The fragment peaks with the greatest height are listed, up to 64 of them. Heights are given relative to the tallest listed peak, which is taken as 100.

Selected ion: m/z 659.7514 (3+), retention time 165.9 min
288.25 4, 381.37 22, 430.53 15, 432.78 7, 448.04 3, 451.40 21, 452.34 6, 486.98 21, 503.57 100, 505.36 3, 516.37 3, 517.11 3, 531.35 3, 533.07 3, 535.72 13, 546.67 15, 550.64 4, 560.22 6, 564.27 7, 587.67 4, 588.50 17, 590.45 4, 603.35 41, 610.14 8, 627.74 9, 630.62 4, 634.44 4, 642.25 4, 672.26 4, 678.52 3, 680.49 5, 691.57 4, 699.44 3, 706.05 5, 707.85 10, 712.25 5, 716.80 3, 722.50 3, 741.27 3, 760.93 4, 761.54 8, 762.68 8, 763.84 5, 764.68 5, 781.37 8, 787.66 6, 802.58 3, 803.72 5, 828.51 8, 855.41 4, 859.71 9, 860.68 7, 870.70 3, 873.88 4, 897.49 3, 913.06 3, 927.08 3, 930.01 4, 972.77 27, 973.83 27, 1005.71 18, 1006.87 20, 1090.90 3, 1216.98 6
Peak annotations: 451.40 (y(1)), 761.54 (y(4)), 381.37 (y(4)^2+), 1005.71 (y(6)), 503.57 (y(6)^2+), 588.50 (b(3)), 802.58 (b(5)), 859.71 (b(6)), 430.53 (b(6)^2+), 972.77 (b(7)), 486.98 (b(7)^2+), 535.72 (b(8)^2+), 1216.98 (b(9)), 452.34 (y(1) M+1)
Top candidate: (tmtpro)-AVITIGIPFPNVK(tmtpro), 0.99
Formula: C82[13C]14H159N17[15N]4O22
Calculated mass: 1976.2320 Da
Explained intensity: 47%
Backbone bonds with an ion: 7 of 12
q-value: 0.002
Source protein: Fanconi anemia group J protein (BRIP1, Q9BX63)
Residues: 778-790
Measured neutral mass: 1976.232 Da

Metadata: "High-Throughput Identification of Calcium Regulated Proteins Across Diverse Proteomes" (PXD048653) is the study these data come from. The biological source of the sample is Homo sapiens. Sample details: strain: HEK293T; material: cell lysate, soluble fraction after heating; treatment: thermal gradient 42-62 °C (PISA). Proteins were digested with trypsin. Spectra were recorded on Orbitrap Eclipse using CID fragmentation. Fragment masses are of low resolution, good to about 0.5 m/z.